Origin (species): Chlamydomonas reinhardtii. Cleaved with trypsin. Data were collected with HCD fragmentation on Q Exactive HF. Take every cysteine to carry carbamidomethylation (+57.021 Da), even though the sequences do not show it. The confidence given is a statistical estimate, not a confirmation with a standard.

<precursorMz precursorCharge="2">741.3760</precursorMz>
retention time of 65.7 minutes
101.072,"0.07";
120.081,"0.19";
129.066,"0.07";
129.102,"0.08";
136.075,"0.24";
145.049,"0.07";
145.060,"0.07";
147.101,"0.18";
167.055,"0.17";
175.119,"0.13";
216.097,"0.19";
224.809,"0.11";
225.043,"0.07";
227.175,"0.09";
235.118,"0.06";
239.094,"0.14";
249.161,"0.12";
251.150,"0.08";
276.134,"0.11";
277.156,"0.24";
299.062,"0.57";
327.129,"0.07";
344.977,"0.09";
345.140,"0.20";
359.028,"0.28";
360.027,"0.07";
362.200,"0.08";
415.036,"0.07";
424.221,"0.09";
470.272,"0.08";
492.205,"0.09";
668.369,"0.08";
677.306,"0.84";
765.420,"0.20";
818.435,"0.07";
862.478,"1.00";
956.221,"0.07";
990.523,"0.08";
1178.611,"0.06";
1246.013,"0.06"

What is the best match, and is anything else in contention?
SGAEFQPPPTPTPR
Estimated confidence: confident

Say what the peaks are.
862.478 → y8
345.140 → b4
765.420 → y7
216.097 → b3
120.081 → imm F
175.119 → y1
492.205 → b5
990.523 → y9
470.272 → y4
668.369 → y6
145.060 → b2
101.072 → imm Q
327.129 → b4-H2O